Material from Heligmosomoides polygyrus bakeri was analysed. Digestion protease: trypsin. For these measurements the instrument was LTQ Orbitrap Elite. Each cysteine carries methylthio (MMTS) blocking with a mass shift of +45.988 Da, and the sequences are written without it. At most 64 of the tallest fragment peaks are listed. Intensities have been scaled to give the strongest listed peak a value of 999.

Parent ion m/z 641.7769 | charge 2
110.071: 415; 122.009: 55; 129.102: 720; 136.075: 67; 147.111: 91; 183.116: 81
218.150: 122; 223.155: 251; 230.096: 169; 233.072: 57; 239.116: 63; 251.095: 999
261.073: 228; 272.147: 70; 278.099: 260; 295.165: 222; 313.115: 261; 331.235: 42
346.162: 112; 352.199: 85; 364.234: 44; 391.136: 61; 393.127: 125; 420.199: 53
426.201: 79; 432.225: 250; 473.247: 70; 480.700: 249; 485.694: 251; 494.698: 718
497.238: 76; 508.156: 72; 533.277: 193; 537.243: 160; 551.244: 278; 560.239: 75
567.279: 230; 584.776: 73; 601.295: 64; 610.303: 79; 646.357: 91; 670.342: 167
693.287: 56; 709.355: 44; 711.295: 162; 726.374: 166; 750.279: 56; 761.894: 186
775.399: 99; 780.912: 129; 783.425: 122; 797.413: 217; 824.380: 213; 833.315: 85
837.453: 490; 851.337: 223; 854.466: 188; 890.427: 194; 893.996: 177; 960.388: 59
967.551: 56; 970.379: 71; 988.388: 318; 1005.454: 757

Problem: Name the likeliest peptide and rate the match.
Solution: CKDDELTHLY
Chance of being right: 99%

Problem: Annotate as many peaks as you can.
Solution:
1005.45 y8
494.70 b8(2+)
110.07 imm(H)
988.39 b8
551.24 b9(2+)
278.10 b2
485.69 b8-H2O(2+)
432.23 y3
567.28 y9(2+)
261.07 b2-NH3
851.34 b7
295.17 y2
890.43 y7
533.28 y4
393.13 b3
775.40 y6
646.36 y5
833.32 b7-H2O
352.20 internal LTH
508.16 b4
970.38 b8-H2O
136.08 imm(Y)
239.12 internal TH
960.39 a8
750.28 b6
122.01 a1

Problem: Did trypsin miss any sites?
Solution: 1, after K2.

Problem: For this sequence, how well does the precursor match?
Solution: From the calculated m/z, 641.7758, an error of +1.8 ppm follows.

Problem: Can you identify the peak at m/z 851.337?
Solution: m/z 851.337 is b7: the first 7 residues (CKDDELT), charge 1+.